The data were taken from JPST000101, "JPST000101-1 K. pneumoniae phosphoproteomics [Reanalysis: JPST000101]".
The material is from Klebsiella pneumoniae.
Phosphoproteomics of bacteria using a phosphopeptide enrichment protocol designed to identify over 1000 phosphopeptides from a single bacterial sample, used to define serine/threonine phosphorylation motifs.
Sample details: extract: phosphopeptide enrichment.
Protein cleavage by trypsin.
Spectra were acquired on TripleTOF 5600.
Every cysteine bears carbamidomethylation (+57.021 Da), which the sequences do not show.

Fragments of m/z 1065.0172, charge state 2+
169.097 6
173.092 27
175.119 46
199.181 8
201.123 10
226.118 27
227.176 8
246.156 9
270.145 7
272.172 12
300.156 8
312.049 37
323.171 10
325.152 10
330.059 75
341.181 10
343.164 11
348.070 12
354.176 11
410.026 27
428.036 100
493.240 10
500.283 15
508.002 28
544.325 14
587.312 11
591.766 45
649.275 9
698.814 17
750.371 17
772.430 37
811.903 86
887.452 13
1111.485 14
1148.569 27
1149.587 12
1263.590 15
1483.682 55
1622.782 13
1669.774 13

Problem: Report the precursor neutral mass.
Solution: That works out to 2128.020 Da: (m/z − 1.00728) × 2.

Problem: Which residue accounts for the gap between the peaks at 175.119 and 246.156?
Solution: Subtraction gives 71.037, which matches the residue mass of alanine (A) (71.037).

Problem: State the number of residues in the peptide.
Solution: The peptide has 20 residues.

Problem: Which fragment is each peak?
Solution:
b2: 173.092
y1: 175.119
y2: 246.156
internal-VEA: 300.156
b4-18: 343.164
y5: 544.325
y7: 772.430
y8: 887.452
y10: 1148.569
y11: 1263.590
y13: 1483.682
y15: 1669.774

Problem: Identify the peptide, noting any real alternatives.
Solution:
- ATSTVSVGYDNFDVEALNAR (confidence 90%)